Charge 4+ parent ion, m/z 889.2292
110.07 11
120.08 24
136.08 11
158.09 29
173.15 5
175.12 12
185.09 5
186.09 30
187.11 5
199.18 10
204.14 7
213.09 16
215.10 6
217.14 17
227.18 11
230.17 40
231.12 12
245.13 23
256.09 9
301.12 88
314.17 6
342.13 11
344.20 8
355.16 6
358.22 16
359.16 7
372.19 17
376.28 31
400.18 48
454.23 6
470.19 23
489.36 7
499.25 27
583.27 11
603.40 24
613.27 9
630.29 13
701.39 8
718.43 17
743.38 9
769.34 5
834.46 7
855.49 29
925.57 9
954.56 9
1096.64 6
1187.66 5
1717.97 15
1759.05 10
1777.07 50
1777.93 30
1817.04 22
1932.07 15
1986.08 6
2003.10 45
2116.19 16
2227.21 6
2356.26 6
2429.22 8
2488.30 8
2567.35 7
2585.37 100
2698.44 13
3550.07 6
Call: unidentified

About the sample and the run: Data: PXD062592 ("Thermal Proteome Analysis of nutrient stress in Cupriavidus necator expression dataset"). Biological source: Cupriavidus necator H16. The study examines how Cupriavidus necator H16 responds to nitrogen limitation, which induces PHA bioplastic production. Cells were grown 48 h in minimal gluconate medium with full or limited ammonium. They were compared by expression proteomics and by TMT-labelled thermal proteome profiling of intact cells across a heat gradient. Proteolysis: trypsin. Recorded on Q Exactive. Fragment peaks have been charge-reduced to 1+ wherever their charge could be determined.